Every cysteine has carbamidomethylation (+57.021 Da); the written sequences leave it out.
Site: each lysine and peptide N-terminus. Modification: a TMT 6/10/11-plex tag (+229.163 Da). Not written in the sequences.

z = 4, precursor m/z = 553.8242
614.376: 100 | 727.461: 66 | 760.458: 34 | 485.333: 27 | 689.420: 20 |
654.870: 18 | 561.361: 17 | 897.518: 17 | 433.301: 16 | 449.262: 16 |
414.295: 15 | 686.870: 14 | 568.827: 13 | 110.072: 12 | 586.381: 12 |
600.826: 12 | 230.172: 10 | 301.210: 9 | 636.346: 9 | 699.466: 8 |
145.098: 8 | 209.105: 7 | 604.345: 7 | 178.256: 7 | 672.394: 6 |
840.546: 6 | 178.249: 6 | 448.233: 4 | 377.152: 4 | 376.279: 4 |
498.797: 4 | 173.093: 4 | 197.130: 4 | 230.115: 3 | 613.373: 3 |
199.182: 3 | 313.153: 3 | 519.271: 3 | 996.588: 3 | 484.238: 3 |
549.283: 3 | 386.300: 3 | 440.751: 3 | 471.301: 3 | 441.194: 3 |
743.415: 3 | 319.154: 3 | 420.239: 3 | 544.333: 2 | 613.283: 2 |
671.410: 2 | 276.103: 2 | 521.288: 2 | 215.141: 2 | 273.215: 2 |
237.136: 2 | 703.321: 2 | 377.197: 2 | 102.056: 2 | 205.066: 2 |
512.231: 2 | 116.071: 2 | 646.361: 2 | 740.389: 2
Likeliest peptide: AIAELITAGM(+15.99)VHAQQGK [very high]
PTMs: oxidation on M10 | Monoisotopic mass: 2211.2451 Da | Backbone bonds with an ion: 15 of 16 | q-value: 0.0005 | Taxon: Desulfitobacterium hafniense | Neutral mass: 2211.268 Da
Ion assignments:
y1: 376.279
y2: 433.301
y3: 561.361
y4: 689.420
y5: 760.458
y6: 897.518
y6++: 449.262
y7: 996.588
y7++: 498.797
y9++: 600.826
y10++: 636.346
y11++: 686.870
y12++: 743.415
b1: 301.210
b2: 414.295
b3: 485.333
b4: 614.376
b5: 727.461
b6: 840.546
y3-NH3: 544.333
y4-H2O: 671.410
y4-NH3: 672.394
y6-NH3++: 440.751
y9-CH4SO++: 568.827
y10-CH4SO++: 604.345
y11-CH4SO++: 654.870
a1: 273.215
a2: 386.300
a4: 586.381
a5: 699.466
internal TA-CO: 145.098
internal TA: 173.093
internal IT-H2O: 197.130
internal GM(+15.99): 205.066
internal HA: 209.105
internal IT: 215.141
internal TAG: 230.115
internal VH: 237.136
internal AGM(+15.99): 276.103
internal TAGM(+15.99): 377.152
internal GM(+15.99)VH: 441.194
Imm-E: 102.056
Imm-H: 110.072
tag ion: 230.172

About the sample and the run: Sample origin: Desulfitobacterium hafniense DCB-2. Experimental condition: strain: DCB-2; material: cells; extract: OFF-Gel peptide fraction; fraction: 09. Digestion enzyme: trypsin. Fragmentation was carried out by HCD, with Orbitrap Fusion Lumos as the instrument.